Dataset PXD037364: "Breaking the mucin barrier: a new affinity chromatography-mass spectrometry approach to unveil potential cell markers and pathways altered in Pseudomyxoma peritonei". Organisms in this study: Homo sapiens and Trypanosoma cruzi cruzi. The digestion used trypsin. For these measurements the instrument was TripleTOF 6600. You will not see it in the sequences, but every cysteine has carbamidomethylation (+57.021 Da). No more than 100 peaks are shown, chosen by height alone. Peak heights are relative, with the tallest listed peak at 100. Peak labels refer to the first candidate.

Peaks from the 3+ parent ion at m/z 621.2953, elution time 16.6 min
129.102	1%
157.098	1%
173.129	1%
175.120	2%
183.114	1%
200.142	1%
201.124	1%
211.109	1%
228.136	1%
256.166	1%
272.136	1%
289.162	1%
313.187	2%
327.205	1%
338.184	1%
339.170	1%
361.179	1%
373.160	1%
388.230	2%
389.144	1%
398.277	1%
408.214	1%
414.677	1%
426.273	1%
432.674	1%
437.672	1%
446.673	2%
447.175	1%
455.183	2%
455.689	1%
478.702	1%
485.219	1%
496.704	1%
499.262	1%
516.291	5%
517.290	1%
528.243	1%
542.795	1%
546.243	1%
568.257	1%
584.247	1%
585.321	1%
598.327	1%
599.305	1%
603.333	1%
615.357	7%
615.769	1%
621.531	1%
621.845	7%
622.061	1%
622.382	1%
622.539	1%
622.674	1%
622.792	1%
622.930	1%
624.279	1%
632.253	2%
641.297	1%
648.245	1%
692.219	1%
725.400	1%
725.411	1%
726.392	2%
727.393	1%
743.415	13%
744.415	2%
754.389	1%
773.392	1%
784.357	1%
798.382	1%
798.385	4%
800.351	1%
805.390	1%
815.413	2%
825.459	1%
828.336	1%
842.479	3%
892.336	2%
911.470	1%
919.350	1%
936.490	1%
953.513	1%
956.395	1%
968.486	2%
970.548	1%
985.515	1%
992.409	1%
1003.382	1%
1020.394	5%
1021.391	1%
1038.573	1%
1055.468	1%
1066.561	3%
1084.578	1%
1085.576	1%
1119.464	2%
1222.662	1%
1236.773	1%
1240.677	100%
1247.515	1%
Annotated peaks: y1 = 175.120, y4 = 615.357, y6 = 743.415, y8 = 985.515, b9 = 1119.464, b11 = 1247.515, y4-NH3 = 598.327, y6-NH3 = 726.392, b2-H2O = 211.109, a2 = 201.124, y6-NH3 isotope = 727.393, y6 isotope = 744.415
Sequence: VEMCEVELEAGRHFR (0.60)